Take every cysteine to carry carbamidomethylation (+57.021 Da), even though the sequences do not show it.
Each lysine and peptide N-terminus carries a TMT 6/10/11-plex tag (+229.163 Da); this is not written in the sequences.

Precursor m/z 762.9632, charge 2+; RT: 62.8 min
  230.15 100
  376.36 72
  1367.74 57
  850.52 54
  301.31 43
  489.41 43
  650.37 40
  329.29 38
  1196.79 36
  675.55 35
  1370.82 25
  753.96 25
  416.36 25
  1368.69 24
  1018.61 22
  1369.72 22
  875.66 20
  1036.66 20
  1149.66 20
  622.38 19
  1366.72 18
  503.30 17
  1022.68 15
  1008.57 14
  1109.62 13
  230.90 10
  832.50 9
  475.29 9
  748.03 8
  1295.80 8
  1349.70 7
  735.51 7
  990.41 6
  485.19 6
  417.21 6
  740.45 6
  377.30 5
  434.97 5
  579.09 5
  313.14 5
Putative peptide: VSSFLSWIK, 99%
PTMs: only the fixed ones; Error: +0.1 ppm; Matched intensity: 64%; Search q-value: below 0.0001; Source protein: Granzyme B(G,H) (Gzmb, P04187); Location: 233-241; Taxon: Mus musculus; Measured neutral mass: 1523.912 Da; Residues the ladder does not order: L5-S6
Peak labels:
mz,ion
376.36,y(1)
850.52,b(6)
301.31,a(1)
489.41,y(2)
650.37,b(4)
329.29,b(1)
1196.79,y(8)
675.55,y(3)
753.96,precursor-H2O++
416.36,b(2)
1018.61,b(7)-H2O
875.66,y(5)
1036.66,b(7)
1149.66,b(8)
622.38,a(4)
503.30,b(3)
1022.68,y(6)
1109.62,y(7)
832.50,b(6)-H2O
475.29,a(3)
735.51,a(5)
417.21,b(2) 13C
377.30,y(1) 13C

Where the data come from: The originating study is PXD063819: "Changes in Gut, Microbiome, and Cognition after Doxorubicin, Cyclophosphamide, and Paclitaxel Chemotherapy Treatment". The sample originates from Mus musculus. The proteins underwent trypsin digestion. MS instrument: Orbitrap Eclipse. The fragment scans are low resolution (about ±0.5 m/z).